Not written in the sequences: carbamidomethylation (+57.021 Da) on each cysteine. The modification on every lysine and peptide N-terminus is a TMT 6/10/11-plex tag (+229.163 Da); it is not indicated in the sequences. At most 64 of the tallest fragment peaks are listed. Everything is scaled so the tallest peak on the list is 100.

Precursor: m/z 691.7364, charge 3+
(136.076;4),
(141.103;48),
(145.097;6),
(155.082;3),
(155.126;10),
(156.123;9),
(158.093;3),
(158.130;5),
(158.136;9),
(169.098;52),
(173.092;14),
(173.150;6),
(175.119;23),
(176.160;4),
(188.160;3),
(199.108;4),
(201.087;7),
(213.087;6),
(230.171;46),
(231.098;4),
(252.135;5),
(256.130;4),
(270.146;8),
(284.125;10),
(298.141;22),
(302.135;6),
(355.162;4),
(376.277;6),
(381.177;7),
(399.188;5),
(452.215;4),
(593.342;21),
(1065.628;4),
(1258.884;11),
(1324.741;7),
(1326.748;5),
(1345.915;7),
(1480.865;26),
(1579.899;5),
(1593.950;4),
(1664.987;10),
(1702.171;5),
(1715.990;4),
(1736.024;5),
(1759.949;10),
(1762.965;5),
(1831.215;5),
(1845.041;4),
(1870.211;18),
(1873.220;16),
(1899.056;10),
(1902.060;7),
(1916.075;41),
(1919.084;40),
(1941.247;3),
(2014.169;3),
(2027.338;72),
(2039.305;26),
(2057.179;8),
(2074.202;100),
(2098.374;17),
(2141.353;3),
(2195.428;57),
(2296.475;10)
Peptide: EKYEKDIAAYR (90%)
Modifications: only the fixed ones; Molecular formula: C86[13C]12H156N19[15N]3O26; Calculated monoisotopic mass: 2072.1875 Da; Mass error: -0.1 ppm; Explained intensity: 16%; Bonds covered: 6 of 10; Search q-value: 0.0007; Measured neutral mass: 2072.187 Da; Order not fixed by the main ion series: E1-E4, K5-D6
Assigned peaks:
* 136.076 = Y immonium
* 158.093 = y1-NH3
* 175.119 = y1
* 230.171 = whole tag
* 593.342 = y5
* 1065.628 = y7
* 1480.865 = b6
* 1593.950 = b7
* 1664.987 = b8
* 1736.024 = b9

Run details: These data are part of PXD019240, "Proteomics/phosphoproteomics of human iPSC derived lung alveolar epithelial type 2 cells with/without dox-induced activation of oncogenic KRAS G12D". Derived from Homo sapiens. The proteins had been digested by trypsin. Analysis was carried out on Q Exactive HF-X. Peaks come from MaxQuant's processed lists, in which most multiply charged fragments are given as 1+.